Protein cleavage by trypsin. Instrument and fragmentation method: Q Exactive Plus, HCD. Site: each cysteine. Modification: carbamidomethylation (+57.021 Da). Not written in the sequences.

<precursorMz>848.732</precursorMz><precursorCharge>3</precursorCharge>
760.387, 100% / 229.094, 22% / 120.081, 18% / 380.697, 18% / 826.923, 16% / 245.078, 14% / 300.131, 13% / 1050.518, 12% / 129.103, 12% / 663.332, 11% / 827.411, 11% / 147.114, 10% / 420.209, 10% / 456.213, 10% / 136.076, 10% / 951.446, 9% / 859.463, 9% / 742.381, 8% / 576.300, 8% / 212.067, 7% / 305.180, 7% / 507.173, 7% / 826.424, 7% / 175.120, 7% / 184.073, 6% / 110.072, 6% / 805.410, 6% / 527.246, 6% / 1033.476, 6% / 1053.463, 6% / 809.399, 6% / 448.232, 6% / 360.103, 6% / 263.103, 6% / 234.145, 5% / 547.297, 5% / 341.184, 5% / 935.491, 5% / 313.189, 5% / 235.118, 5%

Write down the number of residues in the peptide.
Number of residues: 24.

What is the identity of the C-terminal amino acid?
Lysine, i.e. K.

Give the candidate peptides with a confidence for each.
NNAGFPHNVVFDEDEVPSGVDASK, 99%

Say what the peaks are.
{"147.11": "y1", "234.15": "y2", "305.18": "y3", "420.21": "y4", "576.30": "y6", "663.33": "y7", "760.39": "y8", "380.70": "y8++", "859.46": "y9", "229.09": "b2", "300.13": "b3", "951.45": "b9", "1050.52": "b10", "129.10": "y1-H2O", "742.38": "y8-H2O", "212.07": "b2-NH3", "235.12": "internal PH", "245.08": "internal DE", "263.10": "internal FD", "313.19": "internal NVV", "341.18": "internal VPSG", "360.10": "internal DED", "448.23": "internal PHNV", "456.21": "internal PSGVD", "507.17": "internal FDED", "527.25": "internal PSGVDA", "547.30": "internal PHNVV", "110.07": "Imm-H", "120.08": "Imm-F"}

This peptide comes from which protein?
Plastocyanin (PETE_0, A0A8J8XGD7), residues 89 to 112 (not unique: other genes encoding it, 1).

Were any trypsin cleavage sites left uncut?
No.

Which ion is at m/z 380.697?
The signal at m/z 380.697 corresponds to y8++, namely the last 8 residues (PSGVDASK), charge 2+.

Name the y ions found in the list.
y1, y2, y3, y4, y6, y7, y8 and y9.